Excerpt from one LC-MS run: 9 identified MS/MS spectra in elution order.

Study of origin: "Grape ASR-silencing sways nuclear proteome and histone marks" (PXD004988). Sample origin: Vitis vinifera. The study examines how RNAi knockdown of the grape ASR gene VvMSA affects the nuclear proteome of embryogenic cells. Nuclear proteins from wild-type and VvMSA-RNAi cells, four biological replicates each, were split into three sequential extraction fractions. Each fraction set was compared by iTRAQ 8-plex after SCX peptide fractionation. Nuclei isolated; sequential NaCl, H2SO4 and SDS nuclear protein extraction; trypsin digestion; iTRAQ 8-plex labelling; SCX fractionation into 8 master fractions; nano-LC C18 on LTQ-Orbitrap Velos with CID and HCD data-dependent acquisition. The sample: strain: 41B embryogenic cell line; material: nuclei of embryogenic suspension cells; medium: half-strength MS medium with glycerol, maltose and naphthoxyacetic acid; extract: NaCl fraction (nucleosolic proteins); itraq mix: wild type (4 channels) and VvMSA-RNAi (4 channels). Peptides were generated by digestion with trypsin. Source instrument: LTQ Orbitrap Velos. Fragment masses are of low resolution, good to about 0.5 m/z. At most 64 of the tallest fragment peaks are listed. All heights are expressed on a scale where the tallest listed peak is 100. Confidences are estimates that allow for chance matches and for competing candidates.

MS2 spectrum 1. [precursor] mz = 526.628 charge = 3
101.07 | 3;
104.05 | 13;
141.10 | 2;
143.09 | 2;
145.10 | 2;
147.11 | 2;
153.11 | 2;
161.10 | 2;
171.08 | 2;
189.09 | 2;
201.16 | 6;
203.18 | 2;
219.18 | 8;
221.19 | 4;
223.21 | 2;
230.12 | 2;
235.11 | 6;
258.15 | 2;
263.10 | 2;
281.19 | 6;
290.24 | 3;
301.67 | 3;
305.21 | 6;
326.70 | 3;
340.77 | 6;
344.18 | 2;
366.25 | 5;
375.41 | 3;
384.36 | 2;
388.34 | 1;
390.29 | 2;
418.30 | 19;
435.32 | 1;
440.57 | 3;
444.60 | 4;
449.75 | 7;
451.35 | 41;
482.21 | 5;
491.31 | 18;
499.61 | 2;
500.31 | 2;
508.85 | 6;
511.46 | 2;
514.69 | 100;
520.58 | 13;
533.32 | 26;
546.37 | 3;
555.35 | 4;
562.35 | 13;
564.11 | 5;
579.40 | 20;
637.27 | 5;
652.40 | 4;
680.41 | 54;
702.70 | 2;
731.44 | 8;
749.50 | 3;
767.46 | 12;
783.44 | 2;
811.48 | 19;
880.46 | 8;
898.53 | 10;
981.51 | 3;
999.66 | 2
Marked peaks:
y_1: 451.35
y_2: 579.40
y_2++: 290.24
y_4: 767.46
y_4++: 384.36
b_1: 418.30
b_2: 533.32
b_4: 811.48
b_6++: 500.31
y_2-NH3: 562.35
y_4-H2O: 749.50
b_6-H2O: 981.51
b_6-H2O++: 491.31
b_7-H2O++: 555.35
a_3: 652.40
y_6-H2O++ or y_6-NH3++: 514.69
y_3 or b_3: 680.41
y_5 or b_5: 898.53
prec-H2O+++: 520.58
M immonium: 104.05
Possible identities:
1. [iTRAQ8plex]-IN[Deamidated]FMSTQK[iTRAQ8plex] (confidence 0.90)
Theoretical neutral mass: 1576.8744 Da

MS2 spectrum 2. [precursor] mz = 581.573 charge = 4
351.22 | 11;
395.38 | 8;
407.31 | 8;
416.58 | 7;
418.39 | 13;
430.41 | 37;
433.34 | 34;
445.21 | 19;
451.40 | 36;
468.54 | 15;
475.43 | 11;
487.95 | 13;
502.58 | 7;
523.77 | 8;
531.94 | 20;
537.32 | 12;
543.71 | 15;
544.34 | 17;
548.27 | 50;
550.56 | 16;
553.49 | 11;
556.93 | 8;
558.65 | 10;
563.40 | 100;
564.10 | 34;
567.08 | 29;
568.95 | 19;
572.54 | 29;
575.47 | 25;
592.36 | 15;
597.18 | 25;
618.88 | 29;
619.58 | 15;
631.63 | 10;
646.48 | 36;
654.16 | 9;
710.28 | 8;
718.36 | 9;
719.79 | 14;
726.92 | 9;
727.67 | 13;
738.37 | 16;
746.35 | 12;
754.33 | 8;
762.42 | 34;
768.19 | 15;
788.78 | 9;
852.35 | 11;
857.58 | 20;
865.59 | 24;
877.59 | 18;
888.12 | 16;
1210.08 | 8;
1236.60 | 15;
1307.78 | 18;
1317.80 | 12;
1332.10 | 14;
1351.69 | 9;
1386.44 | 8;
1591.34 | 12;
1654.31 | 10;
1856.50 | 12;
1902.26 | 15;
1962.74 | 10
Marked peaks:
y_1: 451.40
y_2: 548.27
y_3: 619.58
y_12++: 746.35
b_2: 475.43
b_4: 631.63
b_5: 718.36
b_6++: 416.58
b_10: 1236.60
b_10++: 618.88
b_11: 1307.78
b_11++: 654.16
b_15++: 852.35
b_16++: 888.12
y_1-H2O: 433.34
Possible identities:
1. [iTRAQ8plex]-AVGVSLGC[Methylthio]QAAPVEAAPK[iTRAQ8plex] as its M+1 isotope (confidence 0.99)
Theoretical neutral mass: 2321.2697 Da

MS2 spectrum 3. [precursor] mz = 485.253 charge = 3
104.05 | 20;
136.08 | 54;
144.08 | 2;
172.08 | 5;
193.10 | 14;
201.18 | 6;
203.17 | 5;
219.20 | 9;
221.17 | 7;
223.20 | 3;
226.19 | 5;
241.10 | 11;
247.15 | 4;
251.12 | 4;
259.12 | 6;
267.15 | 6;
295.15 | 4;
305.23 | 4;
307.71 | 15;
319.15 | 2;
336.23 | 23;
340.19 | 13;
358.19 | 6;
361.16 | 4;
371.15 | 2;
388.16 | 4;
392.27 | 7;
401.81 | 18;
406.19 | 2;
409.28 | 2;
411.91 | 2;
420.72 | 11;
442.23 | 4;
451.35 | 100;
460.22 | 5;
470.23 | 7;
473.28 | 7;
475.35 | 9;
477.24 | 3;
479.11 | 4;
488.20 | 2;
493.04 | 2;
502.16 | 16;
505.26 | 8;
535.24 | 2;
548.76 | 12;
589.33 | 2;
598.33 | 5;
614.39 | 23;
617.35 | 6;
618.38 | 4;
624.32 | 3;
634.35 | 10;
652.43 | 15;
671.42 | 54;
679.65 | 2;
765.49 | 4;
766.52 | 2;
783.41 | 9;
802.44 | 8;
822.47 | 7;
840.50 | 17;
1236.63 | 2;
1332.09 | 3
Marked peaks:
y_1: 451.35
y_1++: 226.19
y_2: 614.39
y_2++: 307.71
y_3: 671.42
y_3++: 336.23
y_4: 802.44
y_4++: 401.81
y_5++: 475.35
y_6++: 548.76
y_7++: 598.33
b_2: 172.08
b_3: 259.12
b_4: 358.19
b_5: 505.26
b_6: 652.43
b_7: 783.41
b_7++: 392.27
b_8: 840.50
b_8++: 420.72
b_9++: 502.16
b_3-H2O: 241.10
b_4-H2O: 340.19
b_5-NH3: 488.20
b_6-H2O: 634.35
b_8-H2O: 822.47
a_2: 144.08
M immonium: 104.05
Y immonium: 136.08
Possible identities:
1. NGSVFFMGYK[iTRAQ8plex] (confidence 0.99)
Theoretical neutral mass: 1452.7378 Da

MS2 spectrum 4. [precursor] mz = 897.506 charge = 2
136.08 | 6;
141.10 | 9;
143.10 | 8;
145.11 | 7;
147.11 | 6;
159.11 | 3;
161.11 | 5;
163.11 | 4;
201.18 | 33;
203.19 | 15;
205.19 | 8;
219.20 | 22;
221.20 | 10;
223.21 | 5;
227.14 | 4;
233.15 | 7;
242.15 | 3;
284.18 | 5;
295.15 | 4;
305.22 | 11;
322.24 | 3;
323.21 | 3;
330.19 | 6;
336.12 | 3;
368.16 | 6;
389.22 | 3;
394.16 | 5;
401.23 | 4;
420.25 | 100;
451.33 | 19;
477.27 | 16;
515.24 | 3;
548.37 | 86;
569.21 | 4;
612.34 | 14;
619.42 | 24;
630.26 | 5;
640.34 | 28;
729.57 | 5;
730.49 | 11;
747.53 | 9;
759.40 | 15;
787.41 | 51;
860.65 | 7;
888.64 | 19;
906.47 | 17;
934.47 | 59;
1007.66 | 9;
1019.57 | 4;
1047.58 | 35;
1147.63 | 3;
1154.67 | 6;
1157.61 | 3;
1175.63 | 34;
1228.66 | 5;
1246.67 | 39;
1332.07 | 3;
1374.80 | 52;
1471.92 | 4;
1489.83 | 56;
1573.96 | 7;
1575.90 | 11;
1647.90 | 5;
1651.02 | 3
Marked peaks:
y_1: 451.33
y_2: 548.37
y_3: 619.42
y_4: 747.53
y_5: 860.65
y_6: 1007.66
y_7: 1154.67
y_9: 1374.80
b_1: 420.25
b_2: 477.27
b_3: 640.34
b_4: 787.41
b_5: 934.47
b_6: 1047.58
b_7: 1175.63
b_8: 1246.67
y_4-H2O: 729.57
y_4-NH3: 730.49
b_7-H2O: 1157.61
b_8-H2O: 1228.66
a_3: 612.34
a_4: 759.40
a_5: 906.47
a_6: 1019.57
a_7: 1147.63
prec-H2O++: 888.64
Y immonium: 136.08
Possible identities:
1. [iTRAQ8plex]-N[Deamidated]GYFFIQAPK[iTRAQ8plex] (confidence 0.99)
Theoretical neutral mass: 1792.9973 Da

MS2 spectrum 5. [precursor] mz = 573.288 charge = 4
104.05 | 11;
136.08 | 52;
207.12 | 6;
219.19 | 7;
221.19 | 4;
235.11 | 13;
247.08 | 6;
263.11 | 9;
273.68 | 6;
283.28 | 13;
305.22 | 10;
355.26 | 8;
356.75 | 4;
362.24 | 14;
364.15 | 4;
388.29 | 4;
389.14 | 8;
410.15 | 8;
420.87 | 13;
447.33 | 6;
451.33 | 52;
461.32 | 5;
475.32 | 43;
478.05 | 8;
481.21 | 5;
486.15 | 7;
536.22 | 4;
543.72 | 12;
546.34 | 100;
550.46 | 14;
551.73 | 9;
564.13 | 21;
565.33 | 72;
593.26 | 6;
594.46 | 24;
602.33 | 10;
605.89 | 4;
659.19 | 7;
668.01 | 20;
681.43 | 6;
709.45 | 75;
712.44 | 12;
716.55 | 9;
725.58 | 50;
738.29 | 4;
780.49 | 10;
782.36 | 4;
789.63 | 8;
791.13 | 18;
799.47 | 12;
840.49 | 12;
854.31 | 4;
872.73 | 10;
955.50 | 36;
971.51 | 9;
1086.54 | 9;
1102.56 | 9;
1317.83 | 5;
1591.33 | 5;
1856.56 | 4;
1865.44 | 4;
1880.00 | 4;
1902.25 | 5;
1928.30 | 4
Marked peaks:
y_1: 451.33
y_2: 565.33
y_2++: 283.28
y_3: 712.44
y_3++: 356.75
y_4: 799.47
y_6: 971.51
y_6++: 486.15
y_7: 1086.54
y_7++: 543.72
y_8++: 594.46
y_9++: 668.01
y_10++: 725.58
y_11++: 791.13
y_12++: 872.73
b_1: 362.24
b_2: 475.32
b_3: 546.34
b_3++: 273.68
b_4: 709.45
b_4++: 355.26
b_5: 840.49
b_5++: 420.87
b_6: 955.50
b_7: 1102.56
b_7++: 551.73
b_8++: 602.33
b_12++: 789.63
y_10-H2O++: 716.55
b_8-H2O++: 593.26
b_12-H2O++: 780.49
a_2: 447.33
a_4: 681.43
M immonium: 104.05
Y immonium: 136.08
Possible identities:
1. [iTRAQ8plex]-GIAYMDFTDGDSFNK[iTRAQ8plex] as its M+1 isotope (confidence 0.99)
Theoretical neutral mass: 2288.1245 Da

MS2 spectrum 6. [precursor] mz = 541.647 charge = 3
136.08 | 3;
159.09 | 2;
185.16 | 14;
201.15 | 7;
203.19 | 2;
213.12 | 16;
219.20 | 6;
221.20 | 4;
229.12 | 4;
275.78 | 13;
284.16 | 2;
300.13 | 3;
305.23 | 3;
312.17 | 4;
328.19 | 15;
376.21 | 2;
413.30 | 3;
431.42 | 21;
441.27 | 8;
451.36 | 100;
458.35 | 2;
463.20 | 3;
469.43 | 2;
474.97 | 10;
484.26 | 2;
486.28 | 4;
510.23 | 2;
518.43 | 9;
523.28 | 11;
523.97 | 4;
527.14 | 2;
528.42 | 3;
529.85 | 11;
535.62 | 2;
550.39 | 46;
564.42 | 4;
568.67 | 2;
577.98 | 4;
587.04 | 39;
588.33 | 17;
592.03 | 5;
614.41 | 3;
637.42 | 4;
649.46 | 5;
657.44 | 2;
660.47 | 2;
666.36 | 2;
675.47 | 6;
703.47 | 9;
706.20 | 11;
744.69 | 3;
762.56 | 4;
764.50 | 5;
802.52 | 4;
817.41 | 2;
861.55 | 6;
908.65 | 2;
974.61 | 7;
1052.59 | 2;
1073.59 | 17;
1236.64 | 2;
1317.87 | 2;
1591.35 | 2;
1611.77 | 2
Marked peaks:
y_1: 451.36
y_2: 550.39
y_2++: 275.78
y_3: 649.46
y_4: 764.50
y_5: 861.55
y_5++: 431.42
y_6++: 474.97
y_7++: 518.43
y_8++: 592.03
y_10++: 706.20
b_2: 213.12
b_3: 328.19
b_4: 441.27
b_4++: 221.20
b_5: 588.33
b_6: 675.47
b_9: 974.61
b_10: 1073.59
b_11++: 587.04
b_10-H2O++: 528.42
b_11-H2O++: 577.98
a_2: 185.16
a_3: 300.13
a_4: 413.30
prec-H2O+++: 535.62
Possible identities:
1. VIDLFSSPDVVK[iTRAQ8plex] (confidence 0.99)
Theoretical neutral mass: 1621.9234 Da

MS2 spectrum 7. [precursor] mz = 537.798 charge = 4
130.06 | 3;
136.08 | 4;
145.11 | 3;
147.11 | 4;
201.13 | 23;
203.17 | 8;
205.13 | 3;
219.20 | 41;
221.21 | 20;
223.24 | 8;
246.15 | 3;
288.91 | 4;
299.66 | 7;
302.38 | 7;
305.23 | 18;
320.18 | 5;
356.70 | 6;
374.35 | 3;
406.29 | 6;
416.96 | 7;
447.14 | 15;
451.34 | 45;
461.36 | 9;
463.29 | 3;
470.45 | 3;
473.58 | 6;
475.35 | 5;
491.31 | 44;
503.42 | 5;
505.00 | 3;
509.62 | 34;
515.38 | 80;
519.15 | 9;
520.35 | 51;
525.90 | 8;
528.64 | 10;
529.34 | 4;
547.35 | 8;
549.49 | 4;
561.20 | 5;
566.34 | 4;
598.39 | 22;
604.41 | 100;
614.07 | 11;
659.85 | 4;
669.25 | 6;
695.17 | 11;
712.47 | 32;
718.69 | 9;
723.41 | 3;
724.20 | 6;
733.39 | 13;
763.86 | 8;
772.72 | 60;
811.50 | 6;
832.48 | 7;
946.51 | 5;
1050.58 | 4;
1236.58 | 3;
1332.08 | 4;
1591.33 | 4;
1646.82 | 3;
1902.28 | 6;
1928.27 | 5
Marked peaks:
y_1: 451.34
y_2: 598.39
y_2++: 299.66
y_3: 712.47
y_3++: 356.70
y_4: 811.50
y_4++: 406.29
y_5++: 470.45
y_7++: 549.49
y_8++: 614.07
y_9++: 695.17
y_10++: 724.20
y_11++: 772.72
b_1: 491.31
b_1++: 246.15
b_2: 604.41
b_6: 1050.58
b_6++: 525.90
b_10++: 718.69
y_6-H2O++: 505.00
b_9-H2O++: 659.85
a_1: 463.29
b_5++ or y_5-H2O++: 461.36
y_11-NH3++ or y_11-H2O++: 763.86
Y immonium: 136.08
Possible identities:
1. [iTRAQ8plex]-WLPGYEASQVNFK[iTRAQ8plex] as its M+1 isotope (confidence 0.98)
Theoretical neutral mass: 2146.1672 Da

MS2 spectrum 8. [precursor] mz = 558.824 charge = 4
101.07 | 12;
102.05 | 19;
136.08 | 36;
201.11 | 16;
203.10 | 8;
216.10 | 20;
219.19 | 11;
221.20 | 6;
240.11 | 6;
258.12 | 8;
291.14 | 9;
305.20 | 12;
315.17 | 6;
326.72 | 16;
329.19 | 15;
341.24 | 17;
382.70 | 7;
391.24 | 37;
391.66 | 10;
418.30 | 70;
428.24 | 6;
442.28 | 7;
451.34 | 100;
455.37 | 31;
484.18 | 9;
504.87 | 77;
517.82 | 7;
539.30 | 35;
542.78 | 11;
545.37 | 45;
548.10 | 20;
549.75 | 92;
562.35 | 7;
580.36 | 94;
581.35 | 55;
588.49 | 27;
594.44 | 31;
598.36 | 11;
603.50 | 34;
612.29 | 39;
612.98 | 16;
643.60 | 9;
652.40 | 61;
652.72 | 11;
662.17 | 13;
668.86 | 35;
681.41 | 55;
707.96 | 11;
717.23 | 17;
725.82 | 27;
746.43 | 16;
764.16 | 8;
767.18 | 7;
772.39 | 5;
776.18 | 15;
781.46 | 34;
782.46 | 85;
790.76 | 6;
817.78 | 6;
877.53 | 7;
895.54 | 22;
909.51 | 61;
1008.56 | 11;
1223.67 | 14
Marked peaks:
y_1: 451.34
y_2: 580.36
y_3: 681.41
y_3++: 341.24
y_4: 782.46
y_5: 895.54
y_9++: 662.17
y_11++: 790.76
b_1: 418.30
b_3: 652.40
b_3++: 326.72
b_4: 781.46
b_5: 909.51
b_5++: 455.37
b_9++: 668.86
b_11++: 776.18
y_2-H2O: 562.35
y_5-H2O: 877.53
b_7-H2O++: 539.30
b_11-H2O++: 767.18
b_2++ or y_2++: 291.14
y_4++ or b_4++: 391.66
y_6++ or b_6++: 504.87
b_8-H2O++ or y_8-H2O++: 603.50
b_8++ or y_8++: 612.29
y_10++ or b_10++: 725.82
b_6 or y_6: 1008.56
y_8 or b_8: 1223.67
Y immonium: 136.08
Possible identities:
1. [iTRAQ8plex]-LYAEQVSQLLTTEK[iTRAQ8plex] as its M+1 isotope (confidence 0.99)
Theoretical neutral mass: 2230.2670 Da

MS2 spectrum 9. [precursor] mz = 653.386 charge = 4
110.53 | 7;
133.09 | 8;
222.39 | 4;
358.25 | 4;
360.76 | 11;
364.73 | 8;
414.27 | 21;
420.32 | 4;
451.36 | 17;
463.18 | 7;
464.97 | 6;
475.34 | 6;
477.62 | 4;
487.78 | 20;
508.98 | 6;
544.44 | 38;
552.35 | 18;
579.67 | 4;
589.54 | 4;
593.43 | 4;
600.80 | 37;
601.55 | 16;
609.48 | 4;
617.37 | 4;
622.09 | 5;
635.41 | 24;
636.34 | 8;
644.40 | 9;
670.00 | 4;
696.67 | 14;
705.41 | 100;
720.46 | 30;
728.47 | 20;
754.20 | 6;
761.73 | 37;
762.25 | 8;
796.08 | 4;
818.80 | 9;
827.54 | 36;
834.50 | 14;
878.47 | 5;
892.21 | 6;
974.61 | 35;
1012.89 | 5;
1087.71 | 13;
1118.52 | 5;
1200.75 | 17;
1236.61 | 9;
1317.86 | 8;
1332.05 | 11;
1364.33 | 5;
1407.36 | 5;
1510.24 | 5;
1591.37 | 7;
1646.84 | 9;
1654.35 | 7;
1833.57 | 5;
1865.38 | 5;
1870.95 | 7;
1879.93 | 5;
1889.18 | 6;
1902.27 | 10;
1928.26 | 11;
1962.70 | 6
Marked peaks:
y_1: 451.36
y_2: 552.35
y_4: 720.46
y_4++: 360.76
y_5: 834.50
y_10++: 705.41
y_11++: 761.73
y_12++: 818.80
y_13++: 892.21
b_2: 475.34
b_5: 728.47
b_5++: 364.73
b_6: 827.54
b_6++: 414.27
b_7: 974.61
b_7++: 487.78
b_8: 1087.71
b_9: 1200.75
b_9++: 600.80
y_10-H2O++: 696.67
a_3: 544.44
Possible identities:
1. [iTRAQ8plex]-GLPGVVFILPDSYINPATK[iTRAQ8plex] as its M+1 isotope (confidence 0.99)
Theoretical neutral mass: 2608.5090 Da